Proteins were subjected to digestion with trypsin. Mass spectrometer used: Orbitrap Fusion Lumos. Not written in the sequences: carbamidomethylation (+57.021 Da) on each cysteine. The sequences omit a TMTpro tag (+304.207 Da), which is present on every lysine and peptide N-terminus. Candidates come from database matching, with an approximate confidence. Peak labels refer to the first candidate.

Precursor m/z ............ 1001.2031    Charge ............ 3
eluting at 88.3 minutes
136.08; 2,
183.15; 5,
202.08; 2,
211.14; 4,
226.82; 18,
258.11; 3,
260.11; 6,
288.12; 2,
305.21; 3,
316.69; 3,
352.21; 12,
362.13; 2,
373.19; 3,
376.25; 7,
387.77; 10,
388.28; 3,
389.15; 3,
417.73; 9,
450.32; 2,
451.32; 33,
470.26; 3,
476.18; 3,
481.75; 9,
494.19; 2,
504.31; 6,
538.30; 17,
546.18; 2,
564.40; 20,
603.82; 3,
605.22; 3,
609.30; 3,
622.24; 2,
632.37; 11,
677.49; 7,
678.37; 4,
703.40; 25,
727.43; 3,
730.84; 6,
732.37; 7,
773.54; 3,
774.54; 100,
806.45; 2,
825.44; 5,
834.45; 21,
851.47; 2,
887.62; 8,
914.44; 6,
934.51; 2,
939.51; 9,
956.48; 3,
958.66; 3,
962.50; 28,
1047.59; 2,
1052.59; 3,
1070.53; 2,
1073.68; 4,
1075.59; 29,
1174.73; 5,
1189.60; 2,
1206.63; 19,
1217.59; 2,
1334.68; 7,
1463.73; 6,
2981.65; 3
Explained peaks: y1+ (451.32), y2+ (564.40), y3+ (677.49), y4+ (774.54), y4++ (387.77), y5+ (887.62), y6+ (958.66), y7+ (1073.68), y8+ (1174.73), b1+ (376.25), b2+ (504.31), b3+ (632.37), b4+ (703.40), b5+ (834.45), b6+ (962.50), b7+ (1075.59), b8+ (1206.63), b9+ (1334.68), b10+ (1463.73), b8-NH3+ (1189.60), a5+ (806.45), a6+ (934.51), a7+ (1047.59), internal LP-CO (183.15), internal SN (202.08), internal LP (211.14), internal QE (258.11), internal MQ (260.11), internal TDA (288.12), internal MQL (373.19), internal MQE (389.15), internal MQES (476.18), internal ESNY (494.19), immonium Y (136.08), tag ion (305.21)
Candidate sequences: {"AQQAMQLMQESNYTDALPLLK": 0.99}
Mods: only the fixed ones
Precursor error: -1.2 ppm
Bond coverage: 18 of 20
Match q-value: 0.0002